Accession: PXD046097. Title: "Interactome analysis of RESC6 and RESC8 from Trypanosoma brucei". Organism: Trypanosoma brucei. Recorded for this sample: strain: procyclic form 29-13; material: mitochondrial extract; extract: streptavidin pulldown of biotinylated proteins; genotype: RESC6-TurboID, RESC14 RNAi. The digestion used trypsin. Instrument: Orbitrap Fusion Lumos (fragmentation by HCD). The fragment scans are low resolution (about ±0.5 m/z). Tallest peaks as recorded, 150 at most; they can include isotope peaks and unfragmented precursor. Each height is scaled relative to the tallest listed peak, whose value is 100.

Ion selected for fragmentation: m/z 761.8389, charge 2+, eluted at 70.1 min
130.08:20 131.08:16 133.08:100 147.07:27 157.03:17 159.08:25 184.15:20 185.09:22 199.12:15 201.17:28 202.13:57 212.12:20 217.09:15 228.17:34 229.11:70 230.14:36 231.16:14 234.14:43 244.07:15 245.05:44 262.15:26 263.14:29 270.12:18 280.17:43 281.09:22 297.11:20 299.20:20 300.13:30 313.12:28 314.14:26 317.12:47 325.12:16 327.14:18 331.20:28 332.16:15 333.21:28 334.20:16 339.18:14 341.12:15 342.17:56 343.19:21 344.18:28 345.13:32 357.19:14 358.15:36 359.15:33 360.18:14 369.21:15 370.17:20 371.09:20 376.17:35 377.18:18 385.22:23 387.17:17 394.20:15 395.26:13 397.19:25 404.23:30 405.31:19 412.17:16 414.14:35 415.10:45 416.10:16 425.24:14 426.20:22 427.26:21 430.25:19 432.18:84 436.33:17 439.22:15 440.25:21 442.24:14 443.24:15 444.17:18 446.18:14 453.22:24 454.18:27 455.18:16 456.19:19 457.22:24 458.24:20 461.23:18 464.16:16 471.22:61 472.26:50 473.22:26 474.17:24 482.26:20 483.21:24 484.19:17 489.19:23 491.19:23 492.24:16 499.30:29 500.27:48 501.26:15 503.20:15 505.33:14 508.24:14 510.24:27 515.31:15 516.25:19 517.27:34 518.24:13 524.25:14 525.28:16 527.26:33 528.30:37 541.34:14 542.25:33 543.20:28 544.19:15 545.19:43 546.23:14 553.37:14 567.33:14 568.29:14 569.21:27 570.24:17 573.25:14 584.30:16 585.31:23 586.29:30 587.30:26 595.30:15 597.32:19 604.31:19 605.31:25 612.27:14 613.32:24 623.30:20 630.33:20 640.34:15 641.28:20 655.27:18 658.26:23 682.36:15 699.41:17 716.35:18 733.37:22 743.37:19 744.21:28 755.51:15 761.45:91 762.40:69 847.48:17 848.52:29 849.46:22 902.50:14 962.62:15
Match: SNDDLLDELNNFN (99%)
Calculated monoisotopic mass: 1521.6583 Da | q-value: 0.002 | Organism: Trypanosoma brucei | Measured neutral mass: 1521.663 Da | Order not fixed by the main ion series: S1-N2, D7-L9
Fragment annotation:
133.08: y1
280.17: y2
394.20: y3
508.24: y4
202.13: b2
317.12: b3
432.18: b4
545.19: b5
658.26: b6
262.15: y2-H2O
263.14: y2-NH3
376.17: y3-H2O
604.31: y5-NH3
185.09: b2-NH3
300.13: b3-NH3
414.14: b4-H2O
415.10: b4-NH3
527.26: b5-H2O
640.34: b6-H2O
641.28: b6-NH3
517.27: a5
416.10: b4-NH3+i
546.23: b5+i